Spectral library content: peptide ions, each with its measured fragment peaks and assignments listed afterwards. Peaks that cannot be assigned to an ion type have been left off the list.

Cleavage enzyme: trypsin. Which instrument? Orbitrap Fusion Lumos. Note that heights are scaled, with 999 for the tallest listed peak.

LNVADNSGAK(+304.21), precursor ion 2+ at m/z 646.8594
(200.139,62) a2
(211.107,93) b2-NH3
(214.118,93) internal-NV
(228.134,999) b2
(285.155,64) internal-NVA
(286.139,54) internal-VAD
(301.114,34) internal-ADN
(305.214,105) tag ion
(310.176,37) b3-NH3
(327.202,331) b3
(381.213,35) b4-NH3
(388.147,38) internal-ADNS
(398.239,37) b4
(400.181,42) internal-NVAD
(451.320,738) y1
(513.266,35) b5
(522.357,282) y2
(579.378,716) y3
(666.411,531) y4
(762.442,22) y5-H2O
(763.427,91) y5-NH3
(780.452,308) y5
(878.453,97) y6-NH3
(895.479,404) y6
(948.508,50) y7-H2O
(949.488,83) y7-NH3
(966.517,314) y7
(1065.584,46) y8
Confidence: almost certain, 99%

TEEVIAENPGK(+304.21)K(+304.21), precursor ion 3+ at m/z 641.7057
(201.123,41) internal-EV-CO
(203.102,173) a2
(229.118,53) internal-EV
(231.097,406) b2
(259.092,38) internal-EE
(305.215,61) tag ion
(342.129,53) b3-H2O
(358.160,49) internal-EEV
(360.139,648) b3
(431.213,89) a4
(441.197,46) b4-H2O
(442.314,46) y2++
(451.319,218) y1
(459.207,191) b4
(470.825,97) y3++
(519.351,999) y4++
(576.372,334) y5++
(631.888,49) y6-H2O++
(676.411,446) y7++
(732.954,267) y8++
(782.489,65) y9++
(847.005,67) y10++
(1037.693,78) y4
Confidence: almost certain, 99%

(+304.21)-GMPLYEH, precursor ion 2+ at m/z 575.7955
(110.071,590) H immonium
(136.076,337) Y immonium
(156.076,791) y1
(267.108,334) y2-H2O
(285.119,142) y2
(305.214,106) tag ion
(362.236,263) b1
(374.207,54) internal-PLY
(448.181,142) y3
(465.282,161) a2
(493.276,999) b2
(590.330,99) b3
(658.320,129) y5
(675.418,346) a4
(703.413,803) b4
(838.482,132) a5
(866.475,195) b5
Confidence: almost certain, 99%

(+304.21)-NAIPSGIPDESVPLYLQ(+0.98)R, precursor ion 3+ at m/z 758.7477
(175.118,152) y1
(185.092,60) internal-PS
(213.086,134) internal-PD
(224.102,168) internal-PSG-H2O
(242.113,135) internal-PSG
(342.129,198) internal-PDE
(419.257,154) b1
(429.159,87) internal-PDES
(490.292,558) b2
(575.382,179) a3
(603.377,999) b3
(790.442,786) y6
(844.482,369) b6
(957.565,150) b7
(976.543,125) y8
(1105.581,140) y9
(1220.612,98) y10
(1317.666,548) y11
Confidence: highly likely, 95%

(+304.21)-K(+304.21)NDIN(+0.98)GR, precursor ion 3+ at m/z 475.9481
(215.114,62) y2-NH3
(232.140,999) y2
(305.215,26) tag ion
(330.140,31) y3-NH3
(347.166,32) y3
(369.262,40) b1++
(426.284,28) b2++
(460.251,252) y4
(483.798,255) b3++
(540.339,27) b4++
(558.250,16) y5-NH3
(575.278,34) y5
(597.853,302) b5++
(689.322,55) y6
Confidence: almost certain, 99%